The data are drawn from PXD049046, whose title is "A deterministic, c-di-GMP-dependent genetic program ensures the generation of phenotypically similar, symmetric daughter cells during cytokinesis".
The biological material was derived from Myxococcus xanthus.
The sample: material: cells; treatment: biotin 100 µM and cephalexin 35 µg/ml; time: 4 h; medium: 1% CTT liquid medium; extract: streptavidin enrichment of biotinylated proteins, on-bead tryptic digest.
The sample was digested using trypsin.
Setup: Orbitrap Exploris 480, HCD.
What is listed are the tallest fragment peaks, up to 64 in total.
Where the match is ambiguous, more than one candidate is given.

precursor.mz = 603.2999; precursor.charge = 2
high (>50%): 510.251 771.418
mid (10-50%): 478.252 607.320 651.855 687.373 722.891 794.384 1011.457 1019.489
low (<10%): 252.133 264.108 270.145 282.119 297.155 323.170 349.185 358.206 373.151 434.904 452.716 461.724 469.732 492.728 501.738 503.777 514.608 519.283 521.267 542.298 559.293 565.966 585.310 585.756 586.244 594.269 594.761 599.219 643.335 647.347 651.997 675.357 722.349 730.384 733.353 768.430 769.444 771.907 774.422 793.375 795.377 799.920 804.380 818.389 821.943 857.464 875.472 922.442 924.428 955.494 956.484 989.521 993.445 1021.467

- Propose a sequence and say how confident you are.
  SVPQM[Oxidation]QGISSR
Est. probability: 0.99

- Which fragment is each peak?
  y3 349.185 | y5 519.283 | y6 647.347 | y7 794.384 | y8 922.442 | y8²⁺ 461.724 | y9 1019.489 | y9²⁺ 510.251 | y7-CH4SO 730.384 | y8-H2O²⁺ 452.716 | y9-CH4SO 955.494 | y9-CH4SO²⁺ 478.252 | y9-NH3²⁺ 501.738
Probable second peptide in the scan: GHSMADPATYR (2+, m/z 603.27): b3 282.119 | y5 607.320 | y6 722.349 | y8 924.428 | y9 1011.457